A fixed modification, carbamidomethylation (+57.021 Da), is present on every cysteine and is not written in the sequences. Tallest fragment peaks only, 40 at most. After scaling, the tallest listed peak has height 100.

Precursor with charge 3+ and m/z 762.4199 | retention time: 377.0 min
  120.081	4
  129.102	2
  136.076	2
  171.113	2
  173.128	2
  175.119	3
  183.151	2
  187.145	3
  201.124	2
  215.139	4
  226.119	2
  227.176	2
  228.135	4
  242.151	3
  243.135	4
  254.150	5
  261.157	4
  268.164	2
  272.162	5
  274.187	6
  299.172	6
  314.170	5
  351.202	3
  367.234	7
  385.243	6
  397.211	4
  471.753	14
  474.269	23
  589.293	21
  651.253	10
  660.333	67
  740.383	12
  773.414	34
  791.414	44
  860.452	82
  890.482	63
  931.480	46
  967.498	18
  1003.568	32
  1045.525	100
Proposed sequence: AVTLLETALQSLNASIADAEVR (prob. 99%)
Mass error: +4.6 ppm
Share of listed intensity explained: 66%
Protein's organism: Toxoplasma gondii
Precursor neutral mass: 2284.238 Da
Fragment annotation:
175.119 y1
274.187 y2
474.269 y4
589.293 y5
660.333 y6
773.414 y7
860.452 y8
931.480 y9
1045.525 y10
171.113 b2
272.162 b3
385.243 b4
254.150 b3-H2O
367.234 b4-H2O
173.128 int VT-CO
187.145 int TL-CO
201.124 int VT
215.139 int TL
227.176 int LL
228.135 int LN
242.151 int LQ
243.135 int LE
299.172 int LNA

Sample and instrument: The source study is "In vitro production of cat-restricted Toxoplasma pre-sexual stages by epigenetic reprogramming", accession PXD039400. Species in the dataset: Homo sapiens and Toxoplasma gondii RH. Sample conditions: strain: RH AP2XII-1 mAID / AP2XI-2 mAID; material: infected human foreskin fibroblast cells; genotype: AP2XII-1 and AP2XI-2 conditional double knockdown (auxin-inducible degron); treatment: indole-3-acetic acid (AP2 depletion); time: 48 h; medium: DMEM with 10% fetal bovine serum. Digestion enzyme: trypsin. The data come from Q Exactive HF.